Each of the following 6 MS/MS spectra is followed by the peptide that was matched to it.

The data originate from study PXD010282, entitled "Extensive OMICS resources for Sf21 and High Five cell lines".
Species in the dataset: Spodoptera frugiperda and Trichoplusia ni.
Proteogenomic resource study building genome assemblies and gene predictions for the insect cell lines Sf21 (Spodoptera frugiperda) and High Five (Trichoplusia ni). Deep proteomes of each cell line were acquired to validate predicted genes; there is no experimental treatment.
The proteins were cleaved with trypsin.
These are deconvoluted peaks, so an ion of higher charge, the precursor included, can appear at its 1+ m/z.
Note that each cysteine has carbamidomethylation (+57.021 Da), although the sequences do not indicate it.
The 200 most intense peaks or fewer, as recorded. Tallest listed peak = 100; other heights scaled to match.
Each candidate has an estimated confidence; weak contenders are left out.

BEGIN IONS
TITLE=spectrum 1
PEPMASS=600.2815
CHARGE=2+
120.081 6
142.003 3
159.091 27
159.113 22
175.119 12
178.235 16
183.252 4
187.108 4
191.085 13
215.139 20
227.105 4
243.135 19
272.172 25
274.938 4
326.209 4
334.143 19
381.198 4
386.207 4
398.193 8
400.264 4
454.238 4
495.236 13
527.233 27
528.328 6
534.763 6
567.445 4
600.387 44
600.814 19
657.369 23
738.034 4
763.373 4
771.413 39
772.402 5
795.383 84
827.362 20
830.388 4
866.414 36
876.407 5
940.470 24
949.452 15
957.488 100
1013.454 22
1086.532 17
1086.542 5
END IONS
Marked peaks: 175.12 y1 +R | 795.38 y6 | 398.19 y6 2+ | 866.41 y7 +A | 1013.45 y8 +M[Oxidation] | 187.11 b2 +SV | 334.14 b3 +M[Oxidation] | 949.45 y8-CH4SO | 159.11 a2
Putative peptide: SVM[Oxidation]APTYMQR
Reliability: 0.90
Formula: C50H82N14O16S2
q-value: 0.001
From protein: Glutathione S-transferase 1-like (LOC113503312, A0A7E5WJU8)
Location: 114-123
Order taken from the database: S1-V2, P5-Q9

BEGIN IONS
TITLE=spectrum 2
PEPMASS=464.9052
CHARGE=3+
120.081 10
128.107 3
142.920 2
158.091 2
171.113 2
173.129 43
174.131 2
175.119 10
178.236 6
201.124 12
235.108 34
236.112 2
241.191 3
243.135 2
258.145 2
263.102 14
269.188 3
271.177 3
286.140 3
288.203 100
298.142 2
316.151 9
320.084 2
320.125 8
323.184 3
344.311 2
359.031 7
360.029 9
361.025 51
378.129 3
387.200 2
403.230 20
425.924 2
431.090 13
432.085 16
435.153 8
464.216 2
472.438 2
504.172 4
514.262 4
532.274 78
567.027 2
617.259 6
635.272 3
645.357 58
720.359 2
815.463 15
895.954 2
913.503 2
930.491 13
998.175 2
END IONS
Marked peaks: 175.12 y1 +R | 288.20 y2 +L | 403.23 y3 +D | 532.27 y4 +E | 645.36 y5 +I | 323.18 y5 2+ | 815.46 y7 +GL | 930.49 y8 +D | 201.12 b2 +SI | 316.15 b3 +D | 635.27 b6 +FDG | 158.09 y1-NH3 | 271.18 y2-NH3 | 514.26 y4-H2O | 298.14 b3-H2O | 617.26 b6-H2O | 173.13 a2 | 171.11 internal GL | 235.11 internal DF-CO | 243.14 internal IE | 263.10 internal DF | 286.14 internal DGL | 320.13 internal FDG | 378.13 internal DFD | 435.15 internal DFDG | 120.08 F immonium | 174.13 a2 isotope | 236.11 internal DF-CO isotope
Putative peptide: SIDFDGLIEDLR
Reliability: 0.99
Formula: C61H97N15O22
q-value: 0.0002
From protein: Aspartate aminotransferase (LOC113492937, A0A7E5VE02)
Location: 161-172
Order taken from the database: S1-I2

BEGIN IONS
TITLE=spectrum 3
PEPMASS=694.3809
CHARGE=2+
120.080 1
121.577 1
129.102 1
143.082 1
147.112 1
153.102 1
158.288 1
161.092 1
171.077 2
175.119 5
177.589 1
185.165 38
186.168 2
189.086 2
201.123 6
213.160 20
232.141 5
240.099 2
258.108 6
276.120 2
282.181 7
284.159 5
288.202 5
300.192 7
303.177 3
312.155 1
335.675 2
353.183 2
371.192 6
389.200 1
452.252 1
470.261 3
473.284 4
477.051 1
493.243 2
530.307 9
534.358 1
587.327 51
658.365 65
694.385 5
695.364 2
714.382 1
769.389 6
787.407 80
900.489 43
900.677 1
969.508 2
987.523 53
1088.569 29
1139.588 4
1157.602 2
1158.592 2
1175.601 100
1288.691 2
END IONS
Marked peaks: 175.12 y1 +R | 232.14 y2 +G | 303.18 y3 +A | 473.28 y5 +GL | 530.31 y6 +G | 587.33 y7 +G | 658.37 y8 +A | 787.41 y9 +E | 900.49 y10 +L | 987.52 y11 +S | 1088.57 y12 +T | 1175.60 y13 +S | 1288.69 y14 +L | 213.16 b2 +VL | 300.19 b3 +S | 769.39 y9-H2O | 969.51 y11-H2O | 1157.60 y13-H2O | 282.18 b3-H2O | 470.26 b5-H2O | 185.17 a2 | 694.39 p 2+ | 161.09 internal ST-CO | 171.08 internal ST-H2O | 189.09 internal ST | 201.12 internal LS | 240.10 internal EAG-H2O | 258.11 internal EAG | 276.12 internal STS | 371.19 internal LEAG | 389.20 internal LSTS | 186.17 a2 isotope
Putative peptide: VLSTSLEAGGGLAGR
Reliability: 0.99
Formula: C58H102N18O21
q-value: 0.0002
From protein: PHD finger protein 14 isoform X1 (LOC113500783, A0A7E5WAL0)
Location: 551-565
Order taken from the database: G11-L12

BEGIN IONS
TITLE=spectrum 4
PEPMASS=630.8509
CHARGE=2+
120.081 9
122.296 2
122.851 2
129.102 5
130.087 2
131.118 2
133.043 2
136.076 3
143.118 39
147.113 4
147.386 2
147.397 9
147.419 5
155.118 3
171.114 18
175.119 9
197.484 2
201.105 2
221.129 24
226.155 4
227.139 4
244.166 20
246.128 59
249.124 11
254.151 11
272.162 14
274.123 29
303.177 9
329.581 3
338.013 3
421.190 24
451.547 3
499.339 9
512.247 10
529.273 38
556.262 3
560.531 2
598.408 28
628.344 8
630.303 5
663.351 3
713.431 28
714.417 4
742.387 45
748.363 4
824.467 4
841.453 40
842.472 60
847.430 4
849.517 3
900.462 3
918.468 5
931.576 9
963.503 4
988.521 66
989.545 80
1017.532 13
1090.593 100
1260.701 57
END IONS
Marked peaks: 147.11 y1 +K | 244.17 y2 +P | 499.34 y4 +RV | 598.41 y5 +V | 713.43 y6 +D | 842.47 y7 +E | 989.55 y8 +F | 1090.59 y9 +T | 171.11 b2 +GI | 272.16 b3 +T | 918.47 b8 | 1017.53 b9 +V | 129.10 y1-H2O | 130.09 y1-NH3 | 226.16 y2-H2O | 227.14 y2-NH3 | 824.47 y7-H2O | 254.15 b3-H2O | 900.46 b8-H2O | 143.12 a2 | 1260.70 p | 221.13 internal TF-CO | 249.12 internal TF | 120.08 F immonium
Putative peptide: GITFEDVRVPK
Reliability: 0.99
Formula: C57H93N15O17
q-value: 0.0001
Order taken from the database: G1-I2

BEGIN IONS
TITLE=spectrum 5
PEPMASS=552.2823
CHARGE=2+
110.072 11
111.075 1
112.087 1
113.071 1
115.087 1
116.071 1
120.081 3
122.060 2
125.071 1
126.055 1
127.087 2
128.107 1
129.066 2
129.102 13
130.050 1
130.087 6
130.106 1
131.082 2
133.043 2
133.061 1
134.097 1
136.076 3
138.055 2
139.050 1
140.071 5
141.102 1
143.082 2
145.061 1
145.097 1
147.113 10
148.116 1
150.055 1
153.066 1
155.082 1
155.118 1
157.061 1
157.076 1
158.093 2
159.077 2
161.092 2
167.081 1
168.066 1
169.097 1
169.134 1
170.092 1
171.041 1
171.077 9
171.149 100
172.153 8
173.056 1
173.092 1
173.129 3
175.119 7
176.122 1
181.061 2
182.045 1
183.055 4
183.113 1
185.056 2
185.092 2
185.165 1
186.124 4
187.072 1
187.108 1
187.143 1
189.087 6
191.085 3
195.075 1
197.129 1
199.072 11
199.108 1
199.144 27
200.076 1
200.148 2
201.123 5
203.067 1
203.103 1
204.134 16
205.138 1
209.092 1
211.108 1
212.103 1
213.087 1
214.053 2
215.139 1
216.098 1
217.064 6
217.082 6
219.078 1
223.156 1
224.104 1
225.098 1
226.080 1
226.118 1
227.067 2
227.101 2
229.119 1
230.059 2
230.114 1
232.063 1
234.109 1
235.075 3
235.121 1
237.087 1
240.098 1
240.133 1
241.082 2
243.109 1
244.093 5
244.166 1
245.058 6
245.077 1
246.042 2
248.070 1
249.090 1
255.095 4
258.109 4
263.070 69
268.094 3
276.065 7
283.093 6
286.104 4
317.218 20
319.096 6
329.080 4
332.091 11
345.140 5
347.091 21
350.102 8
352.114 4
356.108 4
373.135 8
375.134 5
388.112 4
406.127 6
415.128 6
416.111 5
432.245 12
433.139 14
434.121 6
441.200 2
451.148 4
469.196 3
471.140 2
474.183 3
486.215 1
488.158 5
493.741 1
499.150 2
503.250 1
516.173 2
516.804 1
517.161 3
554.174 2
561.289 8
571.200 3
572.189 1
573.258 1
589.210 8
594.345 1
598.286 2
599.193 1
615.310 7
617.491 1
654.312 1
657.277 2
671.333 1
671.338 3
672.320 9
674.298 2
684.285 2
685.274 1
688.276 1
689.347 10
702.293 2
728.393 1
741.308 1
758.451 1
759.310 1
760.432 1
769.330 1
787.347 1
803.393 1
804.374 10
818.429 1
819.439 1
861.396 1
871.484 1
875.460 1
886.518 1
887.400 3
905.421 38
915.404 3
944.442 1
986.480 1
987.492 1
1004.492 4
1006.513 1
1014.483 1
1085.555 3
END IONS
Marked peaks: 147.11 y1 +K | 204.13 y2 +G | 317.22 y3 +L | 432.25 y4 +D | 561.29 y5 +E | 689.35 y6 +Q | 804.37 y7 +D | 905.42 y8 +T | 1004.49 y9 +V | 199.14 b2 +VV | 672.32 b6 | 787.35 b7 +D | 129.10 y1-H2O | 130.09 y1-NH3 | 186.12 y2-H2O | 187.11 y2-NH3 | 671.34 y6-H2O | 986.48 y9-H2O | 493.74 y9-H2O 2+ | 654.31 b6-H2O | 769.33 b7-H2O | 171.15 a2 | 345.14 internal TDQ | 373.14 internal DQE | 474.18 internal TDQE | 130.11 y1-H2O isotope | 148.12 y1 isotope | 172.15 a2 isotope | 200.15 b2 isotope | 205.14 y2 isotope | 987.49 y9-H2O isotope
Putative peptide: VVTDQEDLGK
Reliability: 0.99
Formula: C46H78N12O19
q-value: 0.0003
Order taken from the database: none

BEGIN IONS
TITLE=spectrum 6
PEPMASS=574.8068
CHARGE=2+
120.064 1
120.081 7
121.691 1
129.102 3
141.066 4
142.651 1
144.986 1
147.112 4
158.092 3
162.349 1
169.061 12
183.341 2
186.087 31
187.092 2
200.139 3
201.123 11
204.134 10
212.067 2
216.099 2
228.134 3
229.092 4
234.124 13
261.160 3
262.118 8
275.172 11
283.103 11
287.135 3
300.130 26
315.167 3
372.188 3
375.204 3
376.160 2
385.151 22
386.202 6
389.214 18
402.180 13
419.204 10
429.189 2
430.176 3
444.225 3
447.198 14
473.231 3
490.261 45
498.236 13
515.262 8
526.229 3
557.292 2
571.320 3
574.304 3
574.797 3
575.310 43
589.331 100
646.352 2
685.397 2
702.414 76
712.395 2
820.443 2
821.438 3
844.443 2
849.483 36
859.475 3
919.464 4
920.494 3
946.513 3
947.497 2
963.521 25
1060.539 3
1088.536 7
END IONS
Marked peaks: 147.11 y1 +K | 204.13 y2 +G | 275.17 y3 +A | 389.21 y4 +N | 490.26 y5 +T | 589.33 y6 +V | 702.41 y7 +I | 849.48 y8 +F | 963.52 y9 +N | 186.09 b2 +AN | 300.13 b3 +N | 447.20 b4 +F | 129.10 y1-H2O | 372.19 y4-NH3 | 473.23 y5-NH3 | 571.32 y6-H2O | 1060.54 y10-NH3 | 169.06 b2-NH3 | 283.10 b3-NH3 | 429.19 b4-H2O | 430.18 b4-NH3 | 158.09 a2 | 419.20 a4 | 201.12 internal VT | 216.10 internal TN | 229.09 internal NN | 234.12 internal NF-CO | 261.16 internal FI | 262.12 internal NF | 287.14 internal TNA | 315.17 internal VTN | 375.20 internal NFI | 376.16 internal NNF | 386.20 internal VTNA | 120.08 F immonium | 187.09 b2 isotope
Putative peptide: ANNFIVTNAGK
Reliability: 0.99
Formula: C50H81N15O16
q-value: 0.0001
From protein: Programmed cell death protein 2 (LOC113495119, A0A7E5VML1)
Location: 180-190
Order taken from the database: A1-N2